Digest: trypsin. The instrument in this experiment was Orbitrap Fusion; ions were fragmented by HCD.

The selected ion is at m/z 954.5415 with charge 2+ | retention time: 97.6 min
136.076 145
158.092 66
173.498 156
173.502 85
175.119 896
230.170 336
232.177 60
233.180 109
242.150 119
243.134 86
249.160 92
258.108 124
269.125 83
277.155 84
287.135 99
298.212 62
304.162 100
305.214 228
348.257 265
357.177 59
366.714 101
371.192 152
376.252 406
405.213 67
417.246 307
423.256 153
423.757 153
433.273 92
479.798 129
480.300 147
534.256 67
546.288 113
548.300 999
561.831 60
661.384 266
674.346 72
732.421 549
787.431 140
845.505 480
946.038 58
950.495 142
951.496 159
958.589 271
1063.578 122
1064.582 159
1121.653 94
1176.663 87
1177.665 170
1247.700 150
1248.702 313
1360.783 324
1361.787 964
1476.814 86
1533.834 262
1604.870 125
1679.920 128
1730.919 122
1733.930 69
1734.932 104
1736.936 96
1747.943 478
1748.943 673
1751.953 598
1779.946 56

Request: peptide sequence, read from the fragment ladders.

For the precursor at m/z 954.5415 in charge state 2+, the neutral mass is 1907.068 Da.

With water plus a proton (19.018) as the starting point, the y ladder from the C-terminus reads:
y1 175.119: +156.101 = R
y2 304.162: +129.043 = E
y3 417.246: +113.084 = L/I
y4 546.288: +129.042 = E
y5 674.346: +128.058 = Q
y6 787.431: +113.085 = L/I
y7 950.495: +163.064 = Y
y8 1063.578: +113.083 = L/I
y9 1176.663: +113.085 = L/I
y10 1247.700: +71.037 = A
y11 1360.783: +113.083 = L/I
Remaining mass between the last y ion and MH+: 547.29 = a gap that could be D + Q, or E + N, or G + W, after taking off the terminal +304.21

From a start of one proton (1.007), the b ions read from the N-terminal end:
b1 376.252: +375.245 = A with the terminal +304.21
b2 433.273: +57.021 = G
b3 548.300: +115.027 = D
b4 661.384: +113.084 = L/I
b5 732.421: +71.037 = A
b6 845.505: +113.084 = L/I
b7 958.589: +113.084 = L/I
b8 1121.653: +163.064 = Y

[+304.2071]-AGDIALLYLQEIER is the matched peptide, and its calculated mass is 1907.069 Da. The mass differences alone cannot distinguish L from I.

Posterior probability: 99%
Annotation: 136.076: Y immonium, 158.092: y1-NH3, 175.119: y1, 242.150: LQ internal, 243.134: EI internal, 249.160: LY-CO internal, 258.108: QE internal, 277.155: LY internal, 287.135: y2-NH3, 298.212: IAL internal, 304.162: y2, 305.214: intact tag, 348.257: a1, 357.177: GDIA internal, 371.192: LQE internal, 376.252: b1, 405.213: YLQ internal, 417.246: y3, 433.273: b2, 534.256: YLQE internal, 546.288: y4, 548.300: b3, 661.384: b4, 674.346: y5, 732.421: b5, 787.431: y6, 845.505: b6, 950.495: y7, 951.496: y7 iso1, 958.589: b7, 1063.578: y8, 1064.582: y8 iso1, 1121.653: b8, 1176.663: y9, 1247.700: y10, 1360.783: y11